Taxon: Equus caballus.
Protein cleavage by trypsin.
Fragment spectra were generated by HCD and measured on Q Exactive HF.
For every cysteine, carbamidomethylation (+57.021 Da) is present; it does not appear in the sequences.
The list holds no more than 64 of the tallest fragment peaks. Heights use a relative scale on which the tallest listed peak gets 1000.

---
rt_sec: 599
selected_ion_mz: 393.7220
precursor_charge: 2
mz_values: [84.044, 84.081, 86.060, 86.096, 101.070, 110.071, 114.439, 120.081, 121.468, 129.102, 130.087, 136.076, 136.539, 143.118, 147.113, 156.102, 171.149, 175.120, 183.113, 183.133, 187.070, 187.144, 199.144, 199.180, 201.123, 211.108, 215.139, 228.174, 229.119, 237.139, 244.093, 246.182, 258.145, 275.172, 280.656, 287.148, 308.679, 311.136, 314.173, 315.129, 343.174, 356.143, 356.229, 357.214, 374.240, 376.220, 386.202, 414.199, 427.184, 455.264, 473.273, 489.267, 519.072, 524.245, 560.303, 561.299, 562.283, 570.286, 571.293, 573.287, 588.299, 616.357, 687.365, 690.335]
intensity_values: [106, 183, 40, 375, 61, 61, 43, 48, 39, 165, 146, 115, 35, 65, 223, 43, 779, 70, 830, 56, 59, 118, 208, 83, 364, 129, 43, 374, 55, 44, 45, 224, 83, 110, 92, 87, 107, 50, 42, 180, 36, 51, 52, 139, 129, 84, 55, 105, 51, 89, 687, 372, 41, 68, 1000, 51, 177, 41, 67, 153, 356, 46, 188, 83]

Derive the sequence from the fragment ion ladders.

Precursor (2+) at m/z 393.7220: neutral mass 785.429 Da.

y series, C-terminal residue first, counted from water plus a proton (19.018):
y1 147.113: +128.095 = K
y2 275.172: +128.059 = Q
y3 376.220: +101.048 = T
y4 473.273: +97.053 = P
y5 588.299: +115.026 = D
y6 687.365: +99.066 = V
Difference between MH+ and the last y ion: 99.07 = V

b ladder, read from the N-terminal end, beginning with a proton (1.007):
b2 199.144: +198.137 = perhaps V + V
b3 314.173: +115.029 = D

So the match is VVDPTQK, and its mass works out to 785.428 Da.

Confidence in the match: very high
Explained peaks: imm Q-NH3 84.044, imm K-NH3 84.081, imm Q 101.070, y1-H2O 129.102, y1-NH3 130.087, y1 147.113, a2 171.149, b2 199.144, y4^2 237.139, y2-NH3 258.145, y2 275.172, b3 314.173, y3 376.220, y4-H2O 455.264, y4 473.273, y5-H2O 570.286, y5 588.299, y6 687.365